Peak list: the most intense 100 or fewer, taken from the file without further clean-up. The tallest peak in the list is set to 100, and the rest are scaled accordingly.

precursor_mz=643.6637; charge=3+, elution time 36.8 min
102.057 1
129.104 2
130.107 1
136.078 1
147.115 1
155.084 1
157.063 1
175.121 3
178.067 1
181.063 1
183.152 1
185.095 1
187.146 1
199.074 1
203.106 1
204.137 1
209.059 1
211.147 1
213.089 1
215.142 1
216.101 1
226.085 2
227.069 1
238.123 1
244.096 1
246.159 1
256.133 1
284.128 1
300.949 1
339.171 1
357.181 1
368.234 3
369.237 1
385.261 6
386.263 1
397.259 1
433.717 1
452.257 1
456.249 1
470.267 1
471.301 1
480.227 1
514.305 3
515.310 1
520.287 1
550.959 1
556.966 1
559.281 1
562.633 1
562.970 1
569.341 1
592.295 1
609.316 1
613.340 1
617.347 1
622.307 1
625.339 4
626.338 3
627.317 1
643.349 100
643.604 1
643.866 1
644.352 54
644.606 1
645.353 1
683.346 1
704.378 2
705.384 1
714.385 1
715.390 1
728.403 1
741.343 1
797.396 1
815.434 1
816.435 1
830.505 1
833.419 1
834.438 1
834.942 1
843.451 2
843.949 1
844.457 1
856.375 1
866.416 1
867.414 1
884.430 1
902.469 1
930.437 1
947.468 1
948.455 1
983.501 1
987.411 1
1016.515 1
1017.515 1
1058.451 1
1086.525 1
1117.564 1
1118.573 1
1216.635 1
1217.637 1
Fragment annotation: 147.115 [y1 +K], 397.259 [y3 +HL], 613.340 [y5 +SE], 714.385 [y6 +T], 815.434 [y7 +T], 902.469 [y8 +S], 1016.515 [y9 +N], 1117.564 [y10 +T], 559.281 [y10²⁺], 1216.635 [y11 +V], 843.451 [y16²⁺], 562.633 [y16³⁺], 244.096 [b2 +EN], 129.104 [y1-H2O], 834.438 [y16-H2O²⁺], 226.085 [b2-H2O], 227.069 [b2-NH3], 102.057 [a1], 216.101 [a2], 238.123 [internal-PGT-H2O], 256.133 [internal-PGT], 357.181 [internal-PGTT], 470.267 [internal-PGTTI], 569.341 [internal-PGTTIV], 130.107 [y1-H2O M+1], 562.970 [y16³⁺ M+1], 715.390 [y6 M+1], 816.435 [y7 M+1], 834.942 [y16-H2O²⁺ M+1], 843.949 [y16²⁺ M+1], 844.457 [y16²⁺ M+2], 1017.515 [y9 M+1], 1118.573 [y10 M+1], 1217.637 [y11 M+1]
Potential peptides:
1. ENPGTTIVTNSTTSEHLK 0.99
Mods: none; Calculated monoisotopic mass: 1927.9487 Da; Backbone bonds with an ion: 10 of 17; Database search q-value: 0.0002; Source protein: Phosphomannomutase/phosphoglucomutase (RAK27_15555, A0AAW9K5Q0); Residues: 304-321; Taxon: Carnobacterium maltaromaticum; Neutral mass: 1927.969 Da

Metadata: Conditions of this sample: material: bacterial cells; medium: meat simulation medium; time: exponential growth phase. Cleavage enzyme: trypsin. Tandem mass spectra were obtained on Q Exactive HF-X by means of HCD fragmentation.